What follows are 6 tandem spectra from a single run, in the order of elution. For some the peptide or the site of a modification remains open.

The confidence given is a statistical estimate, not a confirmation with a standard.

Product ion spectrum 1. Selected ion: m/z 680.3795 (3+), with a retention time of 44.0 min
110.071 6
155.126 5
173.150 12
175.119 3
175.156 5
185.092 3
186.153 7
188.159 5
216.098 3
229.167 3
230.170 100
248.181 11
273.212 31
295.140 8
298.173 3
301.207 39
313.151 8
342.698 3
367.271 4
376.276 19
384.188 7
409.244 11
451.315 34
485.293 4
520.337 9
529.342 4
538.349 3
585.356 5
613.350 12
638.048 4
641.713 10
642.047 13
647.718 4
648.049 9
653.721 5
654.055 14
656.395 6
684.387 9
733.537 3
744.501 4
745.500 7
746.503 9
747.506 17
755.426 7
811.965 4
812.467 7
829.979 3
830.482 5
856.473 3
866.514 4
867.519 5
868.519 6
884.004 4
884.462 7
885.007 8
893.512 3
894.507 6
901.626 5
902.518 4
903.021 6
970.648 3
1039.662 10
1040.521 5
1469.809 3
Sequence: [TMT6plex]-APSQAAESS[Phospho]PAK[TMT6plex]K[TMT6plex]
Confidence: 85%
Could also be: [TMT6plex]-APSQAAES[Phospho]SPAK[TMT6plex]K[TMT6plex], 10%
The site of the modification is ambiguous.
Ions assigned, taking the likeliest candidate: cleaved tag (230.170), a1 (273.212), int PSQ-H2O (295.140), b1 (301.207), int PSQ (313.151), y2++ (367.271), y1 (376.276), int PSQA (384.188), y4++ (451.315), b3 (485.293), y6-H3PO4++ (529.342), a4 (585.356), b4 (613.350), prec-H3PO4+++ (647.718), prec-H3PO4+++ 13C (648.049), a5 (656.395), b5 (684.387), y2 (733.537), b6 (755.426), a7 (856.473), b7 (884.462), y4 (901.626), y5-H3PO4 (970.648), b9-H3PO4 (1040.521)

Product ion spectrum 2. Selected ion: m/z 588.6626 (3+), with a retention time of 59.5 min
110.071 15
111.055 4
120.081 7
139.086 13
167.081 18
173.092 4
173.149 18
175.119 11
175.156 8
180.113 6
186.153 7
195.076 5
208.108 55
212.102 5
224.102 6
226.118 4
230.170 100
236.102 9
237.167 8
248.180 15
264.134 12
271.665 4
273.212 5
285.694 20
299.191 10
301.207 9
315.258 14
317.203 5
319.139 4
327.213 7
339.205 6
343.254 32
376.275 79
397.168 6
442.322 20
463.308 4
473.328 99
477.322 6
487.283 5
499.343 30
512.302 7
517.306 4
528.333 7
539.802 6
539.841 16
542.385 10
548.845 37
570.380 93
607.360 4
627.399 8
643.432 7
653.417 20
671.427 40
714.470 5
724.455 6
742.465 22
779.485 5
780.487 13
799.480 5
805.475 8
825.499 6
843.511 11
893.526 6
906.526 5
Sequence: [TMT6plex]-LVGATATSS[Phospho]PPPK[TMT6plex]
Confidence: 85%
Could also be: [TMT6plex]-LVGATATS[Phospho]SPPPK[TMT6plex], 15%
The site of the modification is ambiguous.
Ions assigned, taking the likeliest candidate: int AT (173.092), cleaved tag (230.170), y2++ (237.167), y3++ (285.694), a1 (315.258), b1 (343.254), y1 (376.275), b2 (442.322), y2 (473.328), b3 (499.343), a4 (542.385), b4 (570.380), a5 (643.432), b5-H2O (653.417), b5 (671.427), a6 (714.470), b6-H2O (724.455), b6 (742.465), b7-H2O (825.499), b7 (843.511)

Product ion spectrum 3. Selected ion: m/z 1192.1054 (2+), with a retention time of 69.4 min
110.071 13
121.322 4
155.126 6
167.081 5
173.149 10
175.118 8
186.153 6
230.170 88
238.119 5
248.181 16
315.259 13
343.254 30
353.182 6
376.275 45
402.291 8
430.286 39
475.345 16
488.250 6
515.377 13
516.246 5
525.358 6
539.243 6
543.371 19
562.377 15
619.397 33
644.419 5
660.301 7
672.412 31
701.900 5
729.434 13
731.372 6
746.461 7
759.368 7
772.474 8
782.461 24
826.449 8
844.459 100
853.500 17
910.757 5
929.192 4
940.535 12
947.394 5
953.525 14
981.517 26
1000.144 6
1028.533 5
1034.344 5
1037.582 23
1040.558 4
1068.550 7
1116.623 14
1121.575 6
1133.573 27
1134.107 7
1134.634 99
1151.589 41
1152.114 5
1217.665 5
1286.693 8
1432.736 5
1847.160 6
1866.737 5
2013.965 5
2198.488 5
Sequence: [TMT6plex]-LSLEGDHST[Phospho]PPSAYGSVK[TMT6plex]
Confidence: 99%
Could also be: nothing close
Ions assigned: imm H (110.071), cleaved tag (230.170), a1 (315.259), b1 (343.254), int PPSA (353.182), y1 (376.275), a2 (402.291), b2 (430.286), y2 (475.345), a3 (515.377), int PPSAY (516.246), b3-H2O (525.358), b3 (543.371), y3 (562.377), y4 (619.397), a4 (644.419), b4 (672.412), b5 (729.434), y5 (782.461), b6-H2O (826.449), b6 (844.459), y6 (853.500), y7 (940.535), a7 (953.525), b7 (981.517), y8 (1037.582), a8 (1040.558), b8 (1068.550), y9-H2O (1116.623), y9 (1134.634), b9-H3PO4 (1151.589), y10-H3PO4 (1217.665), b12-H3PO4 (1432.736)

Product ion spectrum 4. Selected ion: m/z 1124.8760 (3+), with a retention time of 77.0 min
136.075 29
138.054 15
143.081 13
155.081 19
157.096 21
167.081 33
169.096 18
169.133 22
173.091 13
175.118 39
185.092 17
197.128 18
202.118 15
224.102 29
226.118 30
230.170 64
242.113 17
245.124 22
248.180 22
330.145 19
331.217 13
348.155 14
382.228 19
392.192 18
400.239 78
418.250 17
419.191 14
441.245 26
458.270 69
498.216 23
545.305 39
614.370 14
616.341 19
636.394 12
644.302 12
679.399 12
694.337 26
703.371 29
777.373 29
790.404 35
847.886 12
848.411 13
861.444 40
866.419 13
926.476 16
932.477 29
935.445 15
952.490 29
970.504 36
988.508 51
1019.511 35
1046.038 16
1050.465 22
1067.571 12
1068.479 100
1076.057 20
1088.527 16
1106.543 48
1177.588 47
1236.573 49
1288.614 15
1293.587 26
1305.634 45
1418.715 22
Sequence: [TMT6plex]-TS[Phospho]PVTASDPAGPSYAAATLQASSAASSASPVSR
Confidence: 95%
Could also be: nothing close
Ions assigned: imm Y (136.075), int AA (143.081), int GP (155.081), int PS-CO (157.096), int PS-H2O (167.081), int PA (169.096), int PV-CO (169.133), int TA (173.091), y1 (175.118), int PS (185.092), int PV (197.128), int GPS-H2O (224.102), int PAG (226.118), cleaved tag (230.170), int GPS (242.113), y2-NH3 (245.124), int PSY-H2O (330.145), b1 (331.217), int PSY (348.155), b2-H3PO4 (400.239), int PSYA (419.191), y4-NH3 (441.245), y4 (458.270), b2 (498.216), y5 (545.305), y6 (616.341), b4 (694.337), y7 (703.371), b5-H2O (777.373), y8 (790.404), b6-H2O (848.411), y9 (861.444), b6 (866.419), y10 (932.477), b7-H2O (935.445), b8-H3PO4 (970.504), y11 (1019.511), b8-H2O (1050.465), b8 (1068.479), y12-H2O (1088.527), y12 (1106.543), y13 (1177.588), b10 (1236.573), y14-NH3 (1288.614), b11 (1293.587), y14 (1305.634), y15 (1418.715)

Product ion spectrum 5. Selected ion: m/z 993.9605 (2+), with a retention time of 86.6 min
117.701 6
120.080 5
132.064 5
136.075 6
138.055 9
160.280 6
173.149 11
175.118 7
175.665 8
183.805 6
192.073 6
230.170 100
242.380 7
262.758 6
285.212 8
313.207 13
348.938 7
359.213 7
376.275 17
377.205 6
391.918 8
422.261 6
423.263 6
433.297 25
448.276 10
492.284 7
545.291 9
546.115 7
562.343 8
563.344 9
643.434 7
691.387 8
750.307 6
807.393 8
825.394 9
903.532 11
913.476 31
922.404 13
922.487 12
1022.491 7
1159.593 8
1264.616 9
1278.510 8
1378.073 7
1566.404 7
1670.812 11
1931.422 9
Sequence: [TMT6plex]-M[Oxidation]Y[Phospho]SFDDVLEEGK[TMT6plex]
Confidence: 65%
Could also be: [TMT6plex]-M[Oxidation]YS[Phospho]FDDVLEEGK[TMT6plex], 35%
The site of the modification is ambiguous.
Ions assigned, taking the likeliest candidate: imm F (120.080), imm Y (136.075), cleaved tag (230.170), y1 (376.275), b1 (377.205), y2 (433.297), y3 (562.343), y4 (691.387), y6 (903.532)

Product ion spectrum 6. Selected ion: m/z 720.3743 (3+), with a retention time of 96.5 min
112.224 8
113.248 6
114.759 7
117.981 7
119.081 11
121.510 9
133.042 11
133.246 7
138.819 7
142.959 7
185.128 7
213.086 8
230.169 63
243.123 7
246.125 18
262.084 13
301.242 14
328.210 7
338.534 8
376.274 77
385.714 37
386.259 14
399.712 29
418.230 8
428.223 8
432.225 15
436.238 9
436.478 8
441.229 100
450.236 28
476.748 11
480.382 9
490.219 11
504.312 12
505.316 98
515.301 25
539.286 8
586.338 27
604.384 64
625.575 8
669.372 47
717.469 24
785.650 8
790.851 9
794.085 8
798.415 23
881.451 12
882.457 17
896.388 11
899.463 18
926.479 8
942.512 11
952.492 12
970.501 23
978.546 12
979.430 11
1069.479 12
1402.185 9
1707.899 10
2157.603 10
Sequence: [TMT6plex]-VGEAT[Phospho]ETALTC[Carbamidomethyl]LVEK[TMT6plex]
Confidence: 99%
Could also be: nothing close
Ions assigned: imm C(cam) (133.042), int AL (185.128), cleaved tag (230.169), int TC[Carbamidomethyl] (262.084), a1 (301.242), y1 (376.274), b2 (386.259), y2 (505.316), b3 (515.301), b4 (586.338), y3 (604.384), b5-H3PO4 (669.372), y4 (717.469), b6-H3PO4 (798.415), b6 (896.388), b7-H3PO4 (899.463), b8-H3PO4 (970.501), y6 (978.546), b7-H2O (979.430)

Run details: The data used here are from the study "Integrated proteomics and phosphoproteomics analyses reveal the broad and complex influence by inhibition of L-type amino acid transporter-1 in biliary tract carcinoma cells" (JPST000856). The sample was taken from Homo sapiens. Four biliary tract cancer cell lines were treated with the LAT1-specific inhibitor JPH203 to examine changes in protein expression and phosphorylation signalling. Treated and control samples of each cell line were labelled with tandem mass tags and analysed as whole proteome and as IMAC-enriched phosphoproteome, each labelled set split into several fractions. Cells treated with JPH203 for 1 day; proteins digested, TMT-labelled, phosphopeptides enriched by immobilized metal affinity chromatography (IMAC) or whole proteome analysed; fractionated; LC-MS/MS on Q Exactive with MS2-based TMT quantitation. The sample: strain: HuCCT1; material: biliary tract cancer cells; extract: IMAC phosphopeptide enrichment. Protein cleavage by trypsin. Which instrument? Q Exactive.